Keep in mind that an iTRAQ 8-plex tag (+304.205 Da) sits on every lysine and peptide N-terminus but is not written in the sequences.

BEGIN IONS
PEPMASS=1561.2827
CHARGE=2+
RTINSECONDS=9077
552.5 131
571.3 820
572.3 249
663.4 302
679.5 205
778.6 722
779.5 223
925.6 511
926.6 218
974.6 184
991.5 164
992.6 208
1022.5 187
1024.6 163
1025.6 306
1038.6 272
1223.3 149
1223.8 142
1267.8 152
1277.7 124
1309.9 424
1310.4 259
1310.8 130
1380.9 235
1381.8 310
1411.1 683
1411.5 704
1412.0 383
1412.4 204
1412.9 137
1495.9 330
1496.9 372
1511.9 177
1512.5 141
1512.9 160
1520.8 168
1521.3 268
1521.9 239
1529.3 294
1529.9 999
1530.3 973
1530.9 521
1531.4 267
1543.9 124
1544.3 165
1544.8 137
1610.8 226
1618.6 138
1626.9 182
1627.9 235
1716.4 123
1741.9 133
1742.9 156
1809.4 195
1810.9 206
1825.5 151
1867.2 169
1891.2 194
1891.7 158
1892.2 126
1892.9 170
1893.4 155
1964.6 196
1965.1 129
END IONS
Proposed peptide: NMIPFDQM(ox)TIDDLNEVFPETK (prob. 70%); NM(ox)IPFDQMTIDDLNEVFPETK (prob. 30%)
Positional isomers that this scan does not fully resolve.
Protein match: ATP synthase peripheral stalk subunit d, mitochondrial (Atp5pd, P31399) | Protein positions: 124-144 | Organism: Rattus norvegicus
Annotation under the best match: 552.5 (y2) | 663.4 (b3) | 778.6 (y4) | 779.5 (y4 iso1) | 925.6 (y5) | 926.6 (y5 iso1) | 1022.5 (b6) | 1024.6 (y6) | 1267.8 (y8) | 1277.7 (y19-H2O 2+) | 1380.9 (y9) | 1495.9 (y10) | 1496.9 (y10 iso1) | 1511.9 (b10) | 1610.8 (y11) | 1626.9 (b11) | 1741.9 (b12) | 1742.9 (b12 iso1)

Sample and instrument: Sample from Rattus norvegicus. Conditions of this sample: strain: Sprague Dawley; material: primary neonatal cardiomyocytes; treatment: anti-Flag immunoprecipitation; medium: DMEM/F12 with 10% fetal bovine serum; mixed conditions: 3 Flag-MEF2A transfected and 3 non-transfected control IPs. Digestion enzyme: trypsin. Which instrument and fragmentation? Orbitrap Fusion and CID. Low-resolution MS/MS; allow 0.5 m/z on fragment masses.